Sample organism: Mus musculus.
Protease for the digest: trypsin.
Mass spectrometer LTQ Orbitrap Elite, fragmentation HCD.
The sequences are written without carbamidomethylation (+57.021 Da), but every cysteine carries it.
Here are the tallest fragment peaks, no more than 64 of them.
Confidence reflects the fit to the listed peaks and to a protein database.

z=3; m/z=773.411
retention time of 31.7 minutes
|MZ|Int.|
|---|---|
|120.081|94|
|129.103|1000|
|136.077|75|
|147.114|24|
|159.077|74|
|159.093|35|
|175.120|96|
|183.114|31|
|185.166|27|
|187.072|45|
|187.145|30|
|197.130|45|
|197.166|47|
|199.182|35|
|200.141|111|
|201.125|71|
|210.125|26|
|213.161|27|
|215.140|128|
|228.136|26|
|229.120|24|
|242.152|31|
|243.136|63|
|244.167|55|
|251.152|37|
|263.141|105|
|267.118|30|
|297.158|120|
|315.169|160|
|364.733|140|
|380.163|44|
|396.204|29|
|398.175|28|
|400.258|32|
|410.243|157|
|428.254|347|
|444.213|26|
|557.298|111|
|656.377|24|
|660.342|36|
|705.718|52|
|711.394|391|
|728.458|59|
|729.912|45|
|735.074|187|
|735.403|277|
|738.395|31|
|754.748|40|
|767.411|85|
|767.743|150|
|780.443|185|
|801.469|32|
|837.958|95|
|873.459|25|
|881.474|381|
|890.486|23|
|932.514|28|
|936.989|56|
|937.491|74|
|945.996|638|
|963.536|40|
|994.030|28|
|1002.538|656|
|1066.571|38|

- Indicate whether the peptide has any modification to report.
  No, nothing to report.

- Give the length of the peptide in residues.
  A total of 20 residues.

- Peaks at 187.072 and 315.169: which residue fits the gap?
  The match is lysine (K): gap 128.097, residue mass 128.095.

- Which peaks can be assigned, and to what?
  175.12: y1, 728.46: y6, 364.73: y6 2+, 656.38: y11 2+, 729.91: y12 2+, 780.44: y13 2+, 837.96: y14 2+, 881.47: y15 2+, 946.00: y16 2+, 1002.54: y17 2+, 711.39: y18 3+, 735.07: y19 3+, 187.07: b2, 315.17: b3, 428.25: b4, 557.30: b5, 936.99: y16-H2O 2+, 994.03: y17-NH3 2+, 297.16: b3-H2O, 410.24: b4-H2O, 159.08: a2, 400.26: a4, 767.41: precursor-H2O 3+, 767.74: precursor-NH3 3+, 185.17: internal VL-CO, 200.14: internal AK, 213.16: internal VL, 215.14: internal LE-CO, 228.14: internal QV, 242.15: internal LQ, 243.14: internal LE, 120.08: immonium F, 735.40: y19 3+ iso1, 937.49: y16-H2O 2+ iso1

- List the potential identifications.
  DAKLESDTFQVLQDVANRLR
Reliability: 99%
Other candidates: n/a